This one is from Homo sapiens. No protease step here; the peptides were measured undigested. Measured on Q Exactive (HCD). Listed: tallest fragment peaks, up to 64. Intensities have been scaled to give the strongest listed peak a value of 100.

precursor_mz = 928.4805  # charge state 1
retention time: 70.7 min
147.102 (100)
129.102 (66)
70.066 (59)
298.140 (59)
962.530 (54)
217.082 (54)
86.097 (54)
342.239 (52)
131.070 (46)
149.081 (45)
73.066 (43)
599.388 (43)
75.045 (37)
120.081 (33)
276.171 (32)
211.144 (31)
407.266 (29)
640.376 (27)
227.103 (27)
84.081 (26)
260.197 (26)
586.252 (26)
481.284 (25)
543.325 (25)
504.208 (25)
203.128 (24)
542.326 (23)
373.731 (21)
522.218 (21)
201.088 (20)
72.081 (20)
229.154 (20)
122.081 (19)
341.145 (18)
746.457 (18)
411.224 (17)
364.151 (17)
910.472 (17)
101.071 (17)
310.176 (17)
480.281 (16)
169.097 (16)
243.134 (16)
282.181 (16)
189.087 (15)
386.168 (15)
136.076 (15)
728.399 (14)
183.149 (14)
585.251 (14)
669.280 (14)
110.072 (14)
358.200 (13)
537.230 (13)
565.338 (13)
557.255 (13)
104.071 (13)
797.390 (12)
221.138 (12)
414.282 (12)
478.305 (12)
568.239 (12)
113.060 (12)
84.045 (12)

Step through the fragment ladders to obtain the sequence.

Given a precursor m/z of 928.4805 and a charge of 1+, the neutral mass equals 927.473 Da.

The y-ion series, read from the C-terminus, with a start of 19.018 (water plus a proton):
y2 260.197: +241.179 = possibly K + L/I
y3 407.266: +147.069 = F
y4 478.305: +71.039 = A
y5 565.338: +87.033 = S
y6 728.399: +163.061 = Y
Final y -> MH+: 200.08 = possibly A + E, or C + P

b ions read from the N-terminal end; the starting point is a proton (1.007):
b2 201.088: +200.081 = possibly A + E, or C + P
b3 364.151: +163.063 = Y
b5 522.218: +158.067 = possibly A + S, or G + T
b6 669.280: +147.062 = F
b7 797.390: +128.110 = K
Delta (MH+ - H2O - last b): 113.08 = L/I

These steps get as far as <gap 200.081>YSAFKL, leaving the gaps open. Leu and Ile weigh the same, so both are written L.

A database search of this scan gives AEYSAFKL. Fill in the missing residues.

200.081 Da is AE, whose residues add up to 200.080.
The peptide's calculated mass is 927.470 Da.

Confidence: 99%
Annotated peaks:
ion	m/z
Imm-E-H2O	84.045
Imm-K-NH3	84.081
Imm-L/I	86.097
Imm-F	120.081
Imm-Y	136.076
b2+	201.088
y2+	260.197
b3+	364.151
y3+	407.266
y4+	478.305
b5-H2O+	504.208
b5+	522.218
y5+	565.338
b6+	669.280
y6+	728.399
b7+	797.390
precursor-H2O+	910.472